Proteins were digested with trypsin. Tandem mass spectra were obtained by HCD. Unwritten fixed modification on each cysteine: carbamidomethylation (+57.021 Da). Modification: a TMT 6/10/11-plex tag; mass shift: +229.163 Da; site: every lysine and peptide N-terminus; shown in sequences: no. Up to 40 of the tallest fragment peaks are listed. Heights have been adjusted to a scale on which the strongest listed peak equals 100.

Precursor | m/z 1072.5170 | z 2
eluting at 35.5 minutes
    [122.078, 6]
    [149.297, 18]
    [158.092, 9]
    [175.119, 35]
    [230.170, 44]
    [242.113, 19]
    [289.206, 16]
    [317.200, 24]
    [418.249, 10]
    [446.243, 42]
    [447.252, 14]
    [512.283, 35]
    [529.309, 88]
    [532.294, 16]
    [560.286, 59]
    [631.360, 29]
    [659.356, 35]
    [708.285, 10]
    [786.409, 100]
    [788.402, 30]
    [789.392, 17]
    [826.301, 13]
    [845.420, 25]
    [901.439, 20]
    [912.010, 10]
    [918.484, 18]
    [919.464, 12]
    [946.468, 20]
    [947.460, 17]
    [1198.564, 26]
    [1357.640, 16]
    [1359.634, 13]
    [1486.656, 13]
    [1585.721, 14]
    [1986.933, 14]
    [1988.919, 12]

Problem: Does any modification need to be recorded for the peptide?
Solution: No.

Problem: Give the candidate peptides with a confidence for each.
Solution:
#1 SENVEGTPAEDGAEPGSLR (prob. 0.99)

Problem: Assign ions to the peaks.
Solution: 158.092 y1-NH3+; 175.119 y1+; 230.170 tag ion; 242.113 int. PGS; 289.206 a1+; 317.200 b1+; 418.249 a2+; 446.243 b2+; 512.283 y5-NH3+; 529.309 y5+; 532.294 a3+; 560.286 b3+; 631.360 a4+; 659.356 b4+; 786.409 y8+; 788.402 b5+; 845.420 b6+; 901.439 y9+; 946.468 b7+; 1198.564 y12+